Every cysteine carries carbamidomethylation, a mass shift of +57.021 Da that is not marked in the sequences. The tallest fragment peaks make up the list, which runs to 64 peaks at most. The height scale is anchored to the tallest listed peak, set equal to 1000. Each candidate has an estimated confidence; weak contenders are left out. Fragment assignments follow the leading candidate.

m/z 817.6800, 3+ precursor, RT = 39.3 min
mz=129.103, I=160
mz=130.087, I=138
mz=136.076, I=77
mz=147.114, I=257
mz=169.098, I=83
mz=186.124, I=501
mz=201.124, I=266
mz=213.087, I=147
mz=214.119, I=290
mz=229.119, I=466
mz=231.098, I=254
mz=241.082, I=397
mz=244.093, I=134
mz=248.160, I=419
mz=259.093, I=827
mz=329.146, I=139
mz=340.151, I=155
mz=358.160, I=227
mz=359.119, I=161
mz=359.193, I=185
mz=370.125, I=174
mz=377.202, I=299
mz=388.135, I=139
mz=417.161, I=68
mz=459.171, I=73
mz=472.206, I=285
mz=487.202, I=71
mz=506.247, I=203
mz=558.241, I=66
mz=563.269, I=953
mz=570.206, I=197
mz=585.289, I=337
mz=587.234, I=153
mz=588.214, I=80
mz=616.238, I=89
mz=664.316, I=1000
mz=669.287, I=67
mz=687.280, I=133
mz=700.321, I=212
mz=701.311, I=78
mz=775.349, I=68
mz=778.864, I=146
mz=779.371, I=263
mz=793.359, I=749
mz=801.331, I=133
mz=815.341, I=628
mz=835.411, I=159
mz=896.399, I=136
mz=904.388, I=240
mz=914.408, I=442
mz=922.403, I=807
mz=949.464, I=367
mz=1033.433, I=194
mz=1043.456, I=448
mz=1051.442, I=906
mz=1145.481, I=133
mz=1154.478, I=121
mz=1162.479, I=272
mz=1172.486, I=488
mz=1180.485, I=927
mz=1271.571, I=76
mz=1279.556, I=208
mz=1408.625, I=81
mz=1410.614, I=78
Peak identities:
- 129.103: y1-H2O
- 130.087: y1-NH3
- 147.114: y1
- 201.124: a2
- 213.087: int(ET-H2O)
- 229.119: b2
- 231.098: int(ET)
- 241.082: int(EE-H2O)
- 244.093: int(DQ)
- 248.160: y2
- 259.093: int(EE)
- 340.151: b3-NH3
- 358.160: int(VEE)
- 359.119: int(DQD)
- 359.193: y3-H2O
- 370.125: int(EEE-H2O)
- 377.202: y3
- 388.135: int(EEE)
- 417.161: int(EETG)
- 459.171: int(DLDD)
- 472.206: b4
- 487.202: int(EEVE)
- 506.247: y4
- 563.269: y5
- 585.289: b5
- 664.316: y6
- 700.321: b6
- 775.349: y7-H2O
- 793.359: y7
- 815.341: b7
- 896.399: b8-H2O
- 904.388: y8-H2O
- 914.408: b8
- 922.403: y8
- 1033.433: y9-H2O
- 1043.456: b9
- 1051.442: y9
- 1154.478: b10-H2O
- 1162.479: y10-H2O
- 1172.486: b10
- 1180.485: y10
- 1271.571: b11
- 1279.556: y11
Leading candidate: LDQDLDDVEEVEEEETGEETK
ID confidence: 0.90
Modified residues: none; Molecular formula: C99H155N23O49; Calculated monoisotopic mass: 2450.0344 Da; Explained intensity: 82%; Cleavages seen: 18 of 20; Species: Homo sapiens; Measured neutral mass: 2450.018 Da; Order not shown by the fragments: L1-D2, Q3-D4

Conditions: The specimen is from Homo sapiens. The experiment used HCD for fragmentation.